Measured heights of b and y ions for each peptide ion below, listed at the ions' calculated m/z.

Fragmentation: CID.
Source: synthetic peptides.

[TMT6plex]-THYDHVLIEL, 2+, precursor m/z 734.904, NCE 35
374.229 1 y3
442.217 20 b5²⁺
468.277 3 b2
487.313 2 y4
491.751 35 b6²⁺
548.293 93 b7²⁺
586.381 1 y5
604.835 79 b8²⁺
631.340 2 b3
669.356 100 b9²⁺
723.440 3 y6
746.367 8 b4
883.426 5 b5
982.494 13 b6
1095.578 6 b7
1208.662 1 b8

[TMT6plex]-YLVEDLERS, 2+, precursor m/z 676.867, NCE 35
262.151 9 y2
391.194 1 y3
393.234 15 b1
504.278 78 y4
506.318 16 b2
605.386 17 b3
619.305 15 y5
624.345 28 b8²⁺
734.429 19 b4
748.347 7 y6
847.416 12 y7
849.456 100 b5
960.500 17 y8
962.540 12 b6
1091.582 17 b7

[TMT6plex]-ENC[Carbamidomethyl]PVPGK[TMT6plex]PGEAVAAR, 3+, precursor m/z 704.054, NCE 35
246.156 2 y2
317.193 3 y3
359.213 7 b1
416.262 2 y4
473.256 9 b2
487.299 20 y5
564.340 5 y9²⁺
592.851 2 y10²⁺
616.341 3 y6
633.286 40 b3
641.377 100 y11²⁺
670.873 51 b8²⁺
673.363 4 y7
730.339 3 b4
739.438 26 y13²⁺
747.911 2 b10²⁺
770.416 48 y8
812.432 31 b11²⁺
819.453 10 y14²⁺
829.408 37 b5
847.950 12 b12²⁺
876.475 17 y15²⁺
897.485 13 b13²⁺
926.460 1 b6
933.003 9 b14²⁺
968.522 30 b15²⁺
983.482 3 b7
1127.673 3 y9
1184.695 4 y10
1281.748 20 y11
1340.740 1 b8
1477.869 1 y13

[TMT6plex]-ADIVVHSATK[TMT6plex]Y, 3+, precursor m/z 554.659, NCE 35
270.173 1 y2²⁺
301.207 4 b1
320.697 1 y3²⁺
356.216 3 y4²⁺
416.234 77 b2
432.761 72 b6²⁺
468.261 69 y6²⁺
476.277 46 b7²⁺
511.795 70 b8²⁺
517.795 62 y7²⁺
529.318 23 b3
539.339 69 y2
562.319 3 b9²⁺
567.329 4 y8²⁺
623.871 30 y9²⁺
628.387 30 b4
640.387 39 y3
681.385 4 y10²⁺
711.424 38 y4
727.455 100 b5
740.948 1 b10²⁺
798.456 73 y5
864.514 3 b6
935.515 6 y6
951.546 8 b7
1034.583 1 y7

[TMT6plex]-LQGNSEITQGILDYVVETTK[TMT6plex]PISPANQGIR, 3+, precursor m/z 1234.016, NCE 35
471.313 3 b2
473.283 2 y4
528.334 3 b3
587.326 1 y5
642.377 6 b4
705.425 3 y11²⁺
729.409 4 b5
755.416 18 y7
755.949 4 y12²⁺
806.473 15 y13²⁺
842.448 18 y8
858.452 21 b6
870.994 13 y14²⁺
920.528 12 y15²⁺
955.532 1 y9
970.062 6 y16²⁺
971.536 20 b7
1051.594 47 y17²⁺
1052.585 100 y10
1072.584 13 b8
1109.107 6 y18²⁺
1165.650 8 y19²⁺
1200.642 12 b9
1222.192 3 y20²⁺
1250.702 9 y21²⁺
1257.664 8 b10
1314.732 4 y22²⁺
1324.731 70 b20²⁺
1365.255 14 y23²⁺
1370.748 11 b11
1373.257 2 b21²⁺
1409.843 14 y11
1421.797 9 y24²⁺
1429.799 20 b22²⁺
1473.315 9 b23²⁺
1483.832 6 b12
1486.319 4 y25²⁺
1510.890 11 y12
1521.842 2 b24²⁺
1529.835 3 y26²⁺
1557.360 3 b25²⁺
1586.856 3 y27²⁺
1598.859 30 b13
1611.938 12 y13
1614.382 10 b26²⁺
1615.367 8 y28²⁺
1679.396 8 y29²⁺
1706.922 2 b28²⁺
1740.981 14 y14
1761.922 3 b14
1763.464 11 b29²⁺
1840.049 10 y15
1860.990 6 b15
1939.117 2 y16
1960.059 3 b16

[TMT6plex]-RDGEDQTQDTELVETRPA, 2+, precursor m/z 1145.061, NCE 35
386.271 6 b1
444.257 16 y4
501.298 15 b2
558.320 3 b3
573.299 2 y5
637.794 3 b9²⁺
672.367 3 y6
687.362 12 b4
688.318 5 b10²⁺
744.370 2 y13²⁺
752.839 5 b11²⁺
785.452 29 y7
801.884 5 y14²⁺
802.389 99 b5
809.381 4 b12²⁺
858.916 2 b13²⁺
866.405 1 y15²⁺
914.494 10 y8
923.437 5 b14²⁺
930.448 3 b6
952.429 2 y17²⁺
973.961 4 b15²⁺
1015.542 100 y9
1031.495 11 b7
1052.011 34 b16²⁺
1100.538 19 b17²⁺
1130.569 4 y10
1159.554 4 b8
1258.627 3 y11
1274.581 75 b9
1359.675 4 y12
1375.629 1 b10
1487.734 54 y13
1504.671 9 b11
1602.761 7 y14
1617.755 2 b12
1716.824 2 b13
1788.825 18 y16
1845.866 16 b14
1903.852 4 y17

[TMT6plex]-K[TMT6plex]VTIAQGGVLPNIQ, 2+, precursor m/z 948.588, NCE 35
471.256 26 y4
578.876 3 b7²⁺
584.340 8 y5
587.428 6 b1
607.387 11 b8²⁺
656.921 32 b9²⁺
683.409 4 y6
686.497 4 b2
713.463 55 b10²⁺
740.430 2 y7
761.990 5 b11²⁺
787.544 3 b3
797.452 5 y8
819.011 56 b12²⁺
875.553 100 b13²⁺
900.628 26 b4
925.510 14 y9
971.665 6 b5
996.547 2 y10
1099.724 8 b6
1109.631 2 y11
1156.745 2 b7
1213.767 2 b8
1312.835 21 b9
1425.919 68 b10

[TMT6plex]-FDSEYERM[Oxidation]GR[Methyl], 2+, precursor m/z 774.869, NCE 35
246.156 2 y2
377.239 6 b1
393.191 3 y3
421.203 1 y6²⁺
485.724 14 y7²⁺
492.266 100 b2
529.240 40 y8²⁺
549.293 14 y4
579.298 6 b3
586.754 5 y9²⁺
652.295 2 b8²⁺
678.335 5 y5
680.806 9 b9²⁺
708.340 22 b4
841.398 11 y6
871.404 5 b5
970.441 1 y7
1000.446 36 b6
1057.473 52 y8
1156.547 7 b7
1172.500 3 y9
1303.583 2 b8
1360.604 5 b9

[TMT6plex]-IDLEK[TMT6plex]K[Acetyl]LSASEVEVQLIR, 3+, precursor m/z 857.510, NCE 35
288.203 3 y2
314.711 2 y5²⁺
343.254 17 b1
401.287 4 y3
428.766 5 y7²⁺
458.281 64 b2
493.287 1 y8²⁺
529.346 31 y4
536.803 2 y9²⁺
571.365 15 b3
572.322 7 y10²⁺
614.389 74 b6²⁺
615.838 12 y11²⁺
628.414 51 y5
670.931 100 b7²⁺
672.380 13 y12²⁺
700.408 38 b4
714.447 47 b8²⁺
749.966 26 b9²⁺
757.457 32 y6
793.482 58 b10²⁺
907.537 29 b12²⁺
936.062 53 y14²⁺
972.059 79 b13²⁺
985.568 23 y8
1000.583 26 y15²⁺
1021.593 37 b14²⁺
1057.125 61 y16²⁺
1057.666 59 b5
1072.600 48 y9
1085.622 50 b15²⁺
1114.639 57 y17²⁺
1142.164 28 b16²⁺
1143.637 22 y10
1198.706 47 b17²⁺
1227.771 6 b6
1230.669 52 y11
1340.855 6 b7
1343.753 17 y12
1427.887 2 b8
1513.858 6 y13